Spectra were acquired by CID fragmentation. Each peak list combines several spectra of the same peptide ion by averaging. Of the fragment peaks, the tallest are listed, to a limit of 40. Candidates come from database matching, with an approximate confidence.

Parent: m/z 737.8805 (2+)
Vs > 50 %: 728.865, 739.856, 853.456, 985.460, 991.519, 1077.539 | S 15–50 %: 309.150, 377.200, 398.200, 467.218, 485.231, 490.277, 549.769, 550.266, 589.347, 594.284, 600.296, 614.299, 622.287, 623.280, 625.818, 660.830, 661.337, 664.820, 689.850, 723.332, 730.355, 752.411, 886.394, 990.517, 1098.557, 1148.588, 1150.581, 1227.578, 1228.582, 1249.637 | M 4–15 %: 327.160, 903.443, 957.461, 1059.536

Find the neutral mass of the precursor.
That works out to 1473.746 Da: (m/z − 1.00728) × 2.

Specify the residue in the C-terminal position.
Lysine (K)

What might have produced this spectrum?
PGATASHTYVLETK
Confidence: 0.99

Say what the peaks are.
377.200 y3; 490.277 y4; 589.347 y5; 752.411 y6; 853.456 y7; 990.517 y8; 1077.539 y9; 1148.588 y10; 1249.637 y11; 660.830 y12++; 327.160 b4; 398.200 b5; 485.231 b6; 622.287 b7; 723.332 b8; 886.394 b9; 985.460 b10; 1098.557 b11; 549.769 b11++; 1227.578 b12; 614.299 b12++; 664.820 b13++; 1059.536 y9-H2O; 309.150 b4-H2O; 467.218 b6-H2O; 594.284 a7; 957.461 a10; 728.865 p-H2O++; 550.266 b11++ M+1; 661.337 y12++ M+1; 991.519 y8 M+1; 1228.582 b12 M+1